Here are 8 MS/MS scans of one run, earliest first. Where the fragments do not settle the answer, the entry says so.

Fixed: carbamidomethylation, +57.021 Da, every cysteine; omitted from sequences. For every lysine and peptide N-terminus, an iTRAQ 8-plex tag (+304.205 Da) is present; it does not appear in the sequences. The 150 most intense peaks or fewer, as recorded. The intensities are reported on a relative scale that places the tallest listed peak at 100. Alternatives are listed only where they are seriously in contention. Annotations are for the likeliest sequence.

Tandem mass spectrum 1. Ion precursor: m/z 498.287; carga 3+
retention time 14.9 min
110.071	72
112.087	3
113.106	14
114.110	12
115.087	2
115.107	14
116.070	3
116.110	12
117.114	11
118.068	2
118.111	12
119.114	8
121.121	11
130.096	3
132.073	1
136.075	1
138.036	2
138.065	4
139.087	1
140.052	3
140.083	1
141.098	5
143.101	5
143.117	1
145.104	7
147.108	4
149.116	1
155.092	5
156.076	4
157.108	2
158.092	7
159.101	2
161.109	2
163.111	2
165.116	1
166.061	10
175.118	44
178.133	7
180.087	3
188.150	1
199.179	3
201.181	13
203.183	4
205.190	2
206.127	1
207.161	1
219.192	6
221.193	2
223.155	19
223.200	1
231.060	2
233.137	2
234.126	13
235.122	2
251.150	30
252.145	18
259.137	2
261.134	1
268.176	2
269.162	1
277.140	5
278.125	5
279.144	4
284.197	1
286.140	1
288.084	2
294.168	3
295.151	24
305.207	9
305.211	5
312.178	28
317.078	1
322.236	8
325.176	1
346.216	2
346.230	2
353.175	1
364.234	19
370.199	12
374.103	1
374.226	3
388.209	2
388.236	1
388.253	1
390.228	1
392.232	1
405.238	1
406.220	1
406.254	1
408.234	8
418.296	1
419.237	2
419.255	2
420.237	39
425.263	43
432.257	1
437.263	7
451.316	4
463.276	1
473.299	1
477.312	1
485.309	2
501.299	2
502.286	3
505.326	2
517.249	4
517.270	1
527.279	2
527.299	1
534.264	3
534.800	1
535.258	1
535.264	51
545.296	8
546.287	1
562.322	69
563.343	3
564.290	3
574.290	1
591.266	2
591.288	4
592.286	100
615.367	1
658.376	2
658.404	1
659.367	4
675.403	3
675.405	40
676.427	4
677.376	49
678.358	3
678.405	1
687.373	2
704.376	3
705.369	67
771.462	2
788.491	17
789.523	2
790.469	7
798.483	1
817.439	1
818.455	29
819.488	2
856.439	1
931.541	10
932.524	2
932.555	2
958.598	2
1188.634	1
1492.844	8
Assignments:
  175.118 y1 +R
  312.178 y2 +H
  425.263 y3 +I
  562.322 y4 +H
  675.405 y5 +L
  788.491 y6 +L
  958.598 y8 +GL
  420.237 b1 +D
  535.264 b2 +N(+0.98)
  592.286 b3 +G
  705.369 b4 +L
  818.455 b5 +L
  931.541 b6 +L
  534.800 b7^2 +H
  157.108 y1-H2O
  158.092 y1-NH3
  294.168 y2-H2O
  295.151 y2-NH3
  408.234 y3-NH3
  545.296 y4-NH3
  658.376 y5-NH3
  771.462 y6-NH3
  517.249 b2-H2O
  687.373 b4-H2O
  564.290 a3
  677.376 a4
  1492.844 parent
  223.155 internal LH-CO
  251.150 internal LH
  284.197 internal GLL
  286.140 internal N(+0.98)GL
  364.234 internal LLH
  388.209 internal HIH
  110.071 immonium H
  112.087 immonium R-NH3
  305.211 cleaved tag
  113.106 reporter
  114.110 reporter
  115.107 reporter
  116.110 reporter
  117.114 reporter
  118.111 reporter
  119.114 reporter
  121.121 reporter
Candidate: DN(+0.98)GLLLHIHR
Probability correct: 99%
Backbone bonds with an ion: 9 of 9

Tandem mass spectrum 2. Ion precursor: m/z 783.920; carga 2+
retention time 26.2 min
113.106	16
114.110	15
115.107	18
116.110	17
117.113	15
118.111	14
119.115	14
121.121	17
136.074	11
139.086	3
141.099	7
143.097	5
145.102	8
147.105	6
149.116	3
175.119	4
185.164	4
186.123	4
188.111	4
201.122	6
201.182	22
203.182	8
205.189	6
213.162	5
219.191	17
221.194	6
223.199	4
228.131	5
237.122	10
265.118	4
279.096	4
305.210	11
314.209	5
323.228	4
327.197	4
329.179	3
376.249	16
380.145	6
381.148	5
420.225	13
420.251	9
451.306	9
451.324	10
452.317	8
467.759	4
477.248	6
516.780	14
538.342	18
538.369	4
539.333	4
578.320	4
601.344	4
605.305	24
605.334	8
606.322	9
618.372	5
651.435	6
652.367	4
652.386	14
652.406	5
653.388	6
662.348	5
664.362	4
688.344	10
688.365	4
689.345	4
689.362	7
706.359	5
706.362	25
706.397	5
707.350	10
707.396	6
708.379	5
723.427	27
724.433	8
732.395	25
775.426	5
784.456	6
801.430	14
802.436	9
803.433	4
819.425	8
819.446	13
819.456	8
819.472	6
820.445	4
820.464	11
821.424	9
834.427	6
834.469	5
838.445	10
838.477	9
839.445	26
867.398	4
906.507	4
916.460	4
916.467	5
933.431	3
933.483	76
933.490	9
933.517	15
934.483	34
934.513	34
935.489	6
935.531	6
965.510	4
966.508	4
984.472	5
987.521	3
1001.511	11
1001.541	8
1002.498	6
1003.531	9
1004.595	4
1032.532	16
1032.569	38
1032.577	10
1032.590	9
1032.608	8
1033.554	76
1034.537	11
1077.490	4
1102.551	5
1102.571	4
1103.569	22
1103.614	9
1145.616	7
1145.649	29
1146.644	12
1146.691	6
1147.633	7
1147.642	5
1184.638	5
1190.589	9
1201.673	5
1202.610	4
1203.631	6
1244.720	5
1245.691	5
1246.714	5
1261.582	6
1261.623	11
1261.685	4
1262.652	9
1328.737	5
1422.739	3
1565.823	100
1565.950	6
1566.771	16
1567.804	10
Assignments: none
Candidate: unassigned

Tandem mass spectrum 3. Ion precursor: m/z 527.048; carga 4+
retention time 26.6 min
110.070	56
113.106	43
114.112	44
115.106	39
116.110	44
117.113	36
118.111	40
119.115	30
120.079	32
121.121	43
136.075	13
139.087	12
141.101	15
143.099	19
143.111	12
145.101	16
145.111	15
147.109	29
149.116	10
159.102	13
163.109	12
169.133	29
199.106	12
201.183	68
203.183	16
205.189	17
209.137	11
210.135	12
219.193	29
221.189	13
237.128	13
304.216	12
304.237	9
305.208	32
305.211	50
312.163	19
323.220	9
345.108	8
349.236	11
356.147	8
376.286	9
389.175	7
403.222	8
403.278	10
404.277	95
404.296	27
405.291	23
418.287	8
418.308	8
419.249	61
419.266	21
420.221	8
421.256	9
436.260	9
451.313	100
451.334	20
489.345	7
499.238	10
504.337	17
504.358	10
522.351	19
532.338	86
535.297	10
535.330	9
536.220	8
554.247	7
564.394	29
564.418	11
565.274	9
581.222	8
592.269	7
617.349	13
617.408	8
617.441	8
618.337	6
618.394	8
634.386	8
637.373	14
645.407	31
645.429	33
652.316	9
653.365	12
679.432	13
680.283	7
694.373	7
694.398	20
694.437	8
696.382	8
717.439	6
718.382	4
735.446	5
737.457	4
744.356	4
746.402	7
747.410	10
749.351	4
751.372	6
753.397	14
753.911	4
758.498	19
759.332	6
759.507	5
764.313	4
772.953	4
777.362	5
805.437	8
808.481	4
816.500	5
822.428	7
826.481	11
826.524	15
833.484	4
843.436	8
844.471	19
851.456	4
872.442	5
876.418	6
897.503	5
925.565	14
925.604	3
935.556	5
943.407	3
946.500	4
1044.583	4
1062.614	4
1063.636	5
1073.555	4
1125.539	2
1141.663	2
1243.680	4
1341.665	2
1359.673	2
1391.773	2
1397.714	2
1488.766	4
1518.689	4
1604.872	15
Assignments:
  451.313 y1 +K
  564.394 y2 +L
  679.432 y3 +D
  826.481 y4 +F
  925.565 y5 +V
  1062.614 y6 +H
  753.397 y10^2
  1604.872 y11 +V
  851.456 y12^2 +P
  404.277 b1 +V
  808.481 y4-H2O
  1488.766 y10-NH3
  376.286 a1
  110.070 immonium H
  305.211 cleaved tag
  113.106 reporter
  114.112 reporter
  115.106 reporter
  116.110 reporter
  117.113 reporter
  118.111 reporter
  119.115 reporter
  121.121 reporter
Candidate: VPVDNN(+0.98)VHVFDLK
Probability correct: 50%
Could also be: VPVDN(+0.98)NVHVFDLK (confidence 45%)
The doubt is over which residue is modified.
From protein: Nitrile-specifier protein (Ahy_B04g068970, A0A444ZBG5); Organism: Arachis hypogaea

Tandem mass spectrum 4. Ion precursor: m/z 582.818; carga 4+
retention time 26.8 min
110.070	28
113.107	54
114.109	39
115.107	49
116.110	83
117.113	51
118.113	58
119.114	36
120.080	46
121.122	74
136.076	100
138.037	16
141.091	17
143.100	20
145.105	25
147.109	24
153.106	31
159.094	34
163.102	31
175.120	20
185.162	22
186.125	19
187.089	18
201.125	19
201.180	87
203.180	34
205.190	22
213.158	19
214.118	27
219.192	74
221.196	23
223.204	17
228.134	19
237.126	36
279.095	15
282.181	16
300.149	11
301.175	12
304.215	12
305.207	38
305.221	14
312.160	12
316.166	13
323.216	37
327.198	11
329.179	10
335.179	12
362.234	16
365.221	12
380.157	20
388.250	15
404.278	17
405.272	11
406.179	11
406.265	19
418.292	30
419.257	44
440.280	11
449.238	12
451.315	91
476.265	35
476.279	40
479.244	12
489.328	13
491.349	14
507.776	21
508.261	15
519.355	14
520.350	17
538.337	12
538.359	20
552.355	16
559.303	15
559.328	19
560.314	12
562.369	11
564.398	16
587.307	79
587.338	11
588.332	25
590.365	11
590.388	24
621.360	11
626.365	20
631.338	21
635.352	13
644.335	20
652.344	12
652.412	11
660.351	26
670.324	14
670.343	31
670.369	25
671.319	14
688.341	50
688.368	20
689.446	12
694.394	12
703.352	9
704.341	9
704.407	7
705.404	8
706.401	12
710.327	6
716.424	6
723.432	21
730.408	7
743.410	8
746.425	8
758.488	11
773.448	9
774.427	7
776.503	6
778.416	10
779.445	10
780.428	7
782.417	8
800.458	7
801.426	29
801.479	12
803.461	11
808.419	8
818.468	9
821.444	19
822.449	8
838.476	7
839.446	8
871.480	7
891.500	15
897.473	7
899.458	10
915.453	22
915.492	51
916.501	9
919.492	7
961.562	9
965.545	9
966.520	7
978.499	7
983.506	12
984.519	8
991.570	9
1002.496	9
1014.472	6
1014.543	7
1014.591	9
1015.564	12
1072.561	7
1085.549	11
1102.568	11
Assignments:
  451.315 y1 +K
  538.359 y2 +S
  723.432 y4 +AN
  838.476 y5 +D
  1102.568 y7 +TY
  871.480 y13^2
  419.257 b1 +N
  476.279 b2 +G
  587.307 b3 +Q(-17.03)
  688.368 b4 +T
  801.426 b5 +L
  915.492 b6 +N
  1014.543 b7 +V
  520.350 y2-H2O
  706.401 y4-NH3
  821.444 y5-NH3
  983.506 y6-H2O
  1085.549 y7-NH3
  670.343 b4-H2O
  671.319 b4-NH3
  897.473 b6-H2O
  773.448 a5
  136.076 immonium Y
  113.107 reporter
  114.109 reporter
  115.107 reporter
  116.110 reporter
  117.113 reporter
  118.113 reporter
  119.114 reporter
  121.122 reporter
  822.449 y5-NH3 isotope
  916.501 b6 isotope
Candidate: NGQ(-17.03)TLNVLVTYDANSK
Probability correct: 75%

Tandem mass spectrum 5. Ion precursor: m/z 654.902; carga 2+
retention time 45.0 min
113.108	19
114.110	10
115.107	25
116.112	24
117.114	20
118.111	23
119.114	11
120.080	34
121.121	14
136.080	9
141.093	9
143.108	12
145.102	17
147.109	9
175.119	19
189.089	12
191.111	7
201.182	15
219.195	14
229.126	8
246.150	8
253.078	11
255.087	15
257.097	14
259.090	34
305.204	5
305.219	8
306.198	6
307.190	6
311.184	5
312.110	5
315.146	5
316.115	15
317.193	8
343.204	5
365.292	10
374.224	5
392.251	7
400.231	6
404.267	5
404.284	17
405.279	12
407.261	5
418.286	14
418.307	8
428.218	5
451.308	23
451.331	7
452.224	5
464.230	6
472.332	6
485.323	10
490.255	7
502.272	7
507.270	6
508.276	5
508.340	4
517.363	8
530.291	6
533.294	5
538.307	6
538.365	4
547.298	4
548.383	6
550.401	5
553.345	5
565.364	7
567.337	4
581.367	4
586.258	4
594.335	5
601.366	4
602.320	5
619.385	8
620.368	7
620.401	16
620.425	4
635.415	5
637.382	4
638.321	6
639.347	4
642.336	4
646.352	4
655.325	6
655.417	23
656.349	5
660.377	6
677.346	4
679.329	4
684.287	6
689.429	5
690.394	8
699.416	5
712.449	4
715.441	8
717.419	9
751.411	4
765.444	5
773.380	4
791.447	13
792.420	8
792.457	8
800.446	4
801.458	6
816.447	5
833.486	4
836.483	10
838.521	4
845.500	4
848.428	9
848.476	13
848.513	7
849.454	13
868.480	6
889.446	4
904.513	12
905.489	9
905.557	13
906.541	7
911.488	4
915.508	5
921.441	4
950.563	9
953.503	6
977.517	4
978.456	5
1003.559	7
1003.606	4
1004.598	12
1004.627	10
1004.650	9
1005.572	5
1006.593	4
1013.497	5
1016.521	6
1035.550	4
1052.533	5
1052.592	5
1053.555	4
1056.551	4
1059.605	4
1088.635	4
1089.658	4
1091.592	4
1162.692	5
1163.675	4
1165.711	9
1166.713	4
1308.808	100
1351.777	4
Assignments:
  175.119 y1 +R
  472.332 y4 +LLA
  619.385 y5 +F
  791.447 y7 +GD
  904.513 y8 +I
  404.284 b1 +V
  517.363 b2 +I
  836.483 b5 +GDF
  229.126 y2-NH3
  113.108 reporter
  114.110 reporter
  115.107 reporter
  116.112 reporter
  117.114 reporter
  118.111 reporter
  119.114 reporter
  121.121 reporter
  792.457 y7 isotope
Candidate: VIGDFLLAR via the M+1 peak
Probability correct: 55%

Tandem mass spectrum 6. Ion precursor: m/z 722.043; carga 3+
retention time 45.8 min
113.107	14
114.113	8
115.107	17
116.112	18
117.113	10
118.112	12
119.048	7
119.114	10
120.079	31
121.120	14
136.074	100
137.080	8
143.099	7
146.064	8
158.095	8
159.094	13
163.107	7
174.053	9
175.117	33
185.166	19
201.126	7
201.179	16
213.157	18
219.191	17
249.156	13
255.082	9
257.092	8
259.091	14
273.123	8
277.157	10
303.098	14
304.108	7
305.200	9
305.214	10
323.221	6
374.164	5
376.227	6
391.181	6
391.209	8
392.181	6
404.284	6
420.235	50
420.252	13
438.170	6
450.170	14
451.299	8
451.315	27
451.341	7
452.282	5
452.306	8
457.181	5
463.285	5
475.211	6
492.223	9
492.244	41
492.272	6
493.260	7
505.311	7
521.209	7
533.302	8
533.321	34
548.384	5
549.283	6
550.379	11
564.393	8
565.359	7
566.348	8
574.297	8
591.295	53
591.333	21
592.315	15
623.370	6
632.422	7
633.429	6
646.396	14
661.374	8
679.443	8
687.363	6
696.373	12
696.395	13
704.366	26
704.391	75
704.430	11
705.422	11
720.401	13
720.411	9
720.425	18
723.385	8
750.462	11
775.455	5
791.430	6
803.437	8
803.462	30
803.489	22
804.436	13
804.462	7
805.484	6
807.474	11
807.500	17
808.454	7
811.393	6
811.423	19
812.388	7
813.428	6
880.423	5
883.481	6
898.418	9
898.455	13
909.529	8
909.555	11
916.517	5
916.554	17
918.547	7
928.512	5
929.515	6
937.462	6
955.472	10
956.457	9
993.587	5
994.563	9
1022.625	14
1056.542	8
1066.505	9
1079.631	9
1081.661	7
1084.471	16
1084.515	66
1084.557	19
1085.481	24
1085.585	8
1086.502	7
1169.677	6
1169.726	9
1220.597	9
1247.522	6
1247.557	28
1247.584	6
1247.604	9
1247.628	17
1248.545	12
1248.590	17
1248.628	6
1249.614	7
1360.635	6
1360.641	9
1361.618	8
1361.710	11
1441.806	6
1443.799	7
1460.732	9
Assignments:
  175.117 y1 +R
  492.244 y4 +TTD
  704.391 y6 +LV
  803.462 y7 +V
  916.554 y8 +L
  1079.631 y9 +Y
  420.235 b1 +D
  533.321 b2 +I
  696.395 b3 +Y
  811.423 b4 +D
  898.455 b5 +S
  955.472 b6 +G
  1084.515 b7 +E
  1247.557 b8 +Y
  1360.641 b9 +L
  158.095 y1-NH3
  273.123 y2-NH3
  374.164 y3-NH3
  475.211 y4-NH3
  574.297 y5-NH3
  687.363 y6-NH3
  880.423 b5-H2O
  937.462 b6-H2O
  1066.505 b7-H2O
  376.227 internal YLV
  392.181 internal IYD
  136.074 immonium Y
  305.214 cleaved tag
  113.107 reporter
  114.113 reporter
  115.107 reporter
  116.112 reporter
  117.113 reporter
  118.112 reporter
  119.114 reporter
  121.120 reporter
  137.080 immonium Y isotope
  804.462 y7 isotope
Candidate: DIYDSGEYLVLVTTDR via the M+1 peak
Probability correct: 99%
Backbone bonds with an ion: 12 of 15

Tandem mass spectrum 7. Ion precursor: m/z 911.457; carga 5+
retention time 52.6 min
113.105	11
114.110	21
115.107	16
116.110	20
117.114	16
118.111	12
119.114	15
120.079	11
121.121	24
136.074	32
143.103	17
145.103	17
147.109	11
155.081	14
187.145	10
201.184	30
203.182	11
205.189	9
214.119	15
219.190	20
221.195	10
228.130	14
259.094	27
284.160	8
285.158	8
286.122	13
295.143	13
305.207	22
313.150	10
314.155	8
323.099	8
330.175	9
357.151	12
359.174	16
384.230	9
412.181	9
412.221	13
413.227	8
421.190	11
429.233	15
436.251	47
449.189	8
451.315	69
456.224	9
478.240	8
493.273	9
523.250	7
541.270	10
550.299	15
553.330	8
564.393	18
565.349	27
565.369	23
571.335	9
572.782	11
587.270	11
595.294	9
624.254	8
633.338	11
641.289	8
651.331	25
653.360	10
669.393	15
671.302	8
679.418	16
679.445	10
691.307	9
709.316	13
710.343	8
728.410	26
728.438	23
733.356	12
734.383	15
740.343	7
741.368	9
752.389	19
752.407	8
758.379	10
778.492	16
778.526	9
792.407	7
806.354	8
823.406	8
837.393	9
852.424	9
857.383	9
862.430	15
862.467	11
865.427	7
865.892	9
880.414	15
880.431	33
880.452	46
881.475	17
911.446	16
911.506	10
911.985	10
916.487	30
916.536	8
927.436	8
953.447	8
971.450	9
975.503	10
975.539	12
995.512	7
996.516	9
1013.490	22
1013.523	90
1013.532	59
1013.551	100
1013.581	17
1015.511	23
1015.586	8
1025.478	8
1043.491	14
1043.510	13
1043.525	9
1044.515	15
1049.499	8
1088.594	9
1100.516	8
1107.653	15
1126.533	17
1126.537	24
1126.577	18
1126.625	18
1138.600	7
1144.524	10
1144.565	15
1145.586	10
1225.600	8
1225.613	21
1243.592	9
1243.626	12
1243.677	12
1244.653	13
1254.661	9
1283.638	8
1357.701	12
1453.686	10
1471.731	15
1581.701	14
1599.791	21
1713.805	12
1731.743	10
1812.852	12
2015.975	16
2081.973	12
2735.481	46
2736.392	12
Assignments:
  451.315 y1 +K
  565.369 y2 +N
  728.438 y3 +Y
  916.487 y5 +GM
  1013.532 y6 +P
  1126.625 y7 +L
  1254.661 y8 +Q
  436.251 b1 +M
  493.273 b2 +G
  550.299 b3 +G
  651.331 b4 +T
  752.389 b5 +T
  880.452 b6 +Q
  1043.510 b7 +Y
  1144.565 b8 +T
  1243.626 b9 +V
  1471.731 b11 +NN
  1599.791 b12 +Q
  996.516 y6-NH3
  881.475 y13-H2O^2
  633.338 b4-H2O
  734.383 b5-H2O
  862.430 b6-H2O
  1126.537 b8-H2O
  1225.613 b9-H2O
  1453.686 b11-H2O
  1713.805 b13-NH3
  1812.852 b14-NH3
  285.158 internal VNA
  286.122 internal PGM
  313.150 internal NPT
  357.151 internal NNQ
  359.174 internal QMV
  412.221 internal PTNV
  449.189 internal PGMY
  456.224 internal VNNQ
  653.360 internal PTNVQL
  136.074 immonium Y
  113.105 reporter
  114.110 reporter
  115.107 reporter
  116.110 reporter
  117.114 reporter
  118.111 reporter
  119.114 reporter
  121.121 reporter
  1044.515 b7 isotope
Candidate: MGGTTQYTVNNQMVNATLMNIADNPTNVQLPGMYNK via the M+1 peak
Probability correct: 60%
Could also be: MGGTTQYTVNNQMVNATLMNIADNPTN(+0.98)VQLPGMYNK (confidence 5%); MGGTTQYTVNNQMVN(+0.98)ATLMNIADNPTNVQLPGMYNK (confidence 5%); MGGTTQYTVNNQMVNATLMNIADN(+0.98)PTNVQLPGMYNK (confidence 5%)
Deamidation and a 13C precursor both add about 1 Da.

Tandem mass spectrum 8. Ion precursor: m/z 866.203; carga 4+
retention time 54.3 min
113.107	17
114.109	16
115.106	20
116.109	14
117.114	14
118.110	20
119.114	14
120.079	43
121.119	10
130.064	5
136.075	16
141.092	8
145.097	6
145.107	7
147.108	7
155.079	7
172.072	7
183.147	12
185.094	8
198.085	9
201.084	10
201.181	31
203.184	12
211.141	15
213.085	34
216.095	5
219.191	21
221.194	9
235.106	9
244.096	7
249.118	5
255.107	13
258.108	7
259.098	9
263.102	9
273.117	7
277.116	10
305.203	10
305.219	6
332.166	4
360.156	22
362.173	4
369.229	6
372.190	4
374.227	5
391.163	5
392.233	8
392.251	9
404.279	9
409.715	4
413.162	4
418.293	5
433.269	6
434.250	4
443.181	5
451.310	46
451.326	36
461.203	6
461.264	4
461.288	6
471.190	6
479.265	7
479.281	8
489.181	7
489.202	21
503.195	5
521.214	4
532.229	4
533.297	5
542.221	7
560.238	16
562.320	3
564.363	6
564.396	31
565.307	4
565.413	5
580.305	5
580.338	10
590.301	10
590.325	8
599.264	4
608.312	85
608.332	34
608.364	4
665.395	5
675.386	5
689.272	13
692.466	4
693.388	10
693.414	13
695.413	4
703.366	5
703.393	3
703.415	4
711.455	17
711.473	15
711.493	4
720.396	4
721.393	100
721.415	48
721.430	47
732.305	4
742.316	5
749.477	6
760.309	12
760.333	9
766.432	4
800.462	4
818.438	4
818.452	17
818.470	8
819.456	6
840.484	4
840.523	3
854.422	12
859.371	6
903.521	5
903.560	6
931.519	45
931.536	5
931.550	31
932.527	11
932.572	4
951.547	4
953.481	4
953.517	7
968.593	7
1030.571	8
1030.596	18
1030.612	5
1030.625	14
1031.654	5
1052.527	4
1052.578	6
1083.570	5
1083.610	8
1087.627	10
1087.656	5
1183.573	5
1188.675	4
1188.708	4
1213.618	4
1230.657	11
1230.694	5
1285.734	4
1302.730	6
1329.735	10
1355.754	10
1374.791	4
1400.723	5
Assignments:
  451.326 y1 +K
  564.396 y2 +I
  711.473 y3 +F
  840.523 y4 +E
  968.593 y5 +Q
  1083.610 y6 +D
  1230.657 y7 +F
  1329.735 y8 +V
  392.251 b1 +S
  479.281 b2 +S
  608.312 b3 +E
  721.393 b4 +L
  818.452 b5 +P
  931.550 b6 +L
  1030.612 b7 +V
  1087.627 b8 +G
  1302.730 b10 +NT
  951.547 y5-NH3
  533.297 y6-H2O^2
  461.264 b2-H2O
  590.301 b3-H2O
  703.393 b4-H2O
  800.462 b5-H2O
  1355.754 b11-H2O
  693.414 a4
  360.156 internal PDF
  362.173 internal VFD
  372.190 internal VGNT
  391.163 internal FDQ
  489.202 internal PDFE
  560.238 internal PDFEA
  113.107 reporter
  114.109 reporter
  115.106 reporter
  116.109 reporter
  117.114 reporter
  118.110 reporter
  119.114 reporter
  121.119 reporter
  819.456 b5 isotope
Candidate: SSELPLVGNTAPDFEAEAVFDQEFIK
Probability correct: 99%
Backbone bonds with an ion: 17 of 25; Termini: one end was not made by the enzyme

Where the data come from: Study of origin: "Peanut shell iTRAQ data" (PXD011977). Material from Arachis hypogaea was analysed. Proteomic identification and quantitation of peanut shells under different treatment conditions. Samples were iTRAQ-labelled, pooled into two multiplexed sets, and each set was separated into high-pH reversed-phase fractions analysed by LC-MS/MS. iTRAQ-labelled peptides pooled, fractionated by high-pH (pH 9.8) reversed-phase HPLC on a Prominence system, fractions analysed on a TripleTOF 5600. The sample: run type: fraction series; material: shell; extract: high-pH reversed-phase peptide fraction; itraq channels: mixed treatment conditions. Digestion of the proteins employed trypsin. The instrument was TripleTOF 5600.